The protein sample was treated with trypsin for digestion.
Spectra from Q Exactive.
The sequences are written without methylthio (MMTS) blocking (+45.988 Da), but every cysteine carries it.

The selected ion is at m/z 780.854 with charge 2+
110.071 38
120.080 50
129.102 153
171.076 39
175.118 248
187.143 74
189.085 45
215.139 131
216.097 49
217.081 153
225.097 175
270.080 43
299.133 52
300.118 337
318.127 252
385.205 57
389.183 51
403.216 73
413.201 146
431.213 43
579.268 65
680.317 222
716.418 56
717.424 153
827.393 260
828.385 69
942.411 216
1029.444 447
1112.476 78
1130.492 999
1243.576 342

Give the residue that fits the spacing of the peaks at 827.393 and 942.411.
A difference of 115.018 is observed; it matches aspartate (D), residue mass 115.027.

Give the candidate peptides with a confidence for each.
{"TN(deam)TITSDFTTSTDR": "95%"}

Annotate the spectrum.
175.118 (y_1), 579.268 (y_5), 680.317 (y_6), 827.393 (y_7), 942.411 (y_8), 1029.444 (y_9), 1130.492 (y_10), 1243.576 (y_11), 217.081 (b_2), 318.127 (b_3), 431.213 (b_4), 1112.476 (y_10-H2O), 300.118 (b_3-H2O), 413.201 (b_4-H2O), 189.085 (a_2), 403.216 (a_4), 187.143 (internal TI-CO), 215.139 (internal TI), 120.080 (imm F)

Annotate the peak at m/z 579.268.
The ion y_5 accounts for m/z 579.268: the last 5 residues (TSTDR), charge 1+.